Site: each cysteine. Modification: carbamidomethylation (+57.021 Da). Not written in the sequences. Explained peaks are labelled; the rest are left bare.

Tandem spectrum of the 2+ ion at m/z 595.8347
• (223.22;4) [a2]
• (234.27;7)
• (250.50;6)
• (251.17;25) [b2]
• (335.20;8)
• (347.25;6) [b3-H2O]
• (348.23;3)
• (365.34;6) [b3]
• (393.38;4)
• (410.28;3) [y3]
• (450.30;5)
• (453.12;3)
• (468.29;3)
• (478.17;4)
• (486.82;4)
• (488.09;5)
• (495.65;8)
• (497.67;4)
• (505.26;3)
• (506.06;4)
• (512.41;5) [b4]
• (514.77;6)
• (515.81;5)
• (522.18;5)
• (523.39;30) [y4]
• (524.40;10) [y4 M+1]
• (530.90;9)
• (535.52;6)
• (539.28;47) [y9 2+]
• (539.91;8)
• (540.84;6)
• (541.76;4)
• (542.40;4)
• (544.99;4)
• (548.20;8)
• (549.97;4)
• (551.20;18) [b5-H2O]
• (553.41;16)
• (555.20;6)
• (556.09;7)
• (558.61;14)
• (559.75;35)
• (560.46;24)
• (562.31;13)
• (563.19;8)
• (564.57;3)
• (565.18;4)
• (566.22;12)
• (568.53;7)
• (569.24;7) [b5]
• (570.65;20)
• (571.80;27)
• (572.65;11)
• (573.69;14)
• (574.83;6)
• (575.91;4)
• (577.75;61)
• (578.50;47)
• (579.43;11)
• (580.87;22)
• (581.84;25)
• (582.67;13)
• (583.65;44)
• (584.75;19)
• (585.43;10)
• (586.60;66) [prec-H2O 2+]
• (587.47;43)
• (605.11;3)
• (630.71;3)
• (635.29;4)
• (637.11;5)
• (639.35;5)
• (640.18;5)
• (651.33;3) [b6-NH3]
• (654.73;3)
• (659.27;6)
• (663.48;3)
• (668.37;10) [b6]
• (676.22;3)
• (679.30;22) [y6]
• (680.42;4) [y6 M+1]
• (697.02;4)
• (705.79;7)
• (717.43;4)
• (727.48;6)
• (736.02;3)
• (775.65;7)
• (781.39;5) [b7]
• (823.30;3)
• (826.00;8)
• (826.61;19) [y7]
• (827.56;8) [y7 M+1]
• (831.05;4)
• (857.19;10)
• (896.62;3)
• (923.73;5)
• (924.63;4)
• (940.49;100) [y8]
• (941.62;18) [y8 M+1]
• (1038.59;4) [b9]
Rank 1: IHNFGVIQEK(+6)
Match confidence: very high, 99%
Modifications: a heavy SILAC label on K10; Formula: C48[13C]6H85N15O15; Theoretical neutral mass: 1189.6551 Da; Source protein: Very long-chain specific acyl-CoA dehydrogenase, mitochondrial (Acadvl, P50544); Protein positions: 374-383; Order not fixed by the main ion series: Q8-E9

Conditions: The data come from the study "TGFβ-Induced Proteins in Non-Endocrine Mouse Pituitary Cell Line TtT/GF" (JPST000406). Organism: Mus musculus. Sample conditions: strain: TtT/GF; material: cultured cells; silac mix: vehicle (light) and TGFβ (heavy); fraction: fraction 14. The digest was prepared with trypsin. Recorded on LTQ Orbitrap. Fragment tolerance: 0.5 m/z.